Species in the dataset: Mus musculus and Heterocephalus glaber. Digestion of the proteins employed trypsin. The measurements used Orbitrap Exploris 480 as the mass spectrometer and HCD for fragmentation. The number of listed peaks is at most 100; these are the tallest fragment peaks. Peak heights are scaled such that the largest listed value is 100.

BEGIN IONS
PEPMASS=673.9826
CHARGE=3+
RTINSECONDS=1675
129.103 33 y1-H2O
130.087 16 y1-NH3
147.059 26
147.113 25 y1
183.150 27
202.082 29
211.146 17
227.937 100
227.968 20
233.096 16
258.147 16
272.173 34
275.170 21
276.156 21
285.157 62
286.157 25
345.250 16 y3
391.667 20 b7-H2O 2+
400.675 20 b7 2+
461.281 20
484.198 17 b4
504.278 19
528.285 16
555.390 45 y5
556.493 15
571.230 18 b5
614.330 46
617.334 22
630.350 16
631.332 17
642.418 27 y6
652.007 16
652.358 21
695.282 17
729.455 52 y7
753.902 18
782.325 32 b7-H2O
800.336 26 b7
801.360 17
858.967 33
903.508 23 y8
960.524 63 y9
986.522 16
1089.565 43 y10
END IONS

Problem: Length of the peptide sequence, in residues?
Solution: 18 amino acid residues.

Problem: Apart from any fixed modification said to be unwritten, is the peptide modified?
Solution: Yes. Present: oxidation on M2 and propionamide on C11.

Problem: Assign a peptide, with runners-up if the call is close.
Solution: AM[Oxidation]HQSQTMEGC[Propionamide]SSPIVVK
Match confidence: high

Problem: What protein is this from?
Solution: CUGBP Elav-like family member 2 (Celf2, Q9Z0H4, Mus musculus), residues 191 to 208; the same sequence is also encoded elsewhere (other genes: 2).

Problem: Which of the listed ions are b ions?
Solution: b4, b5 and b7.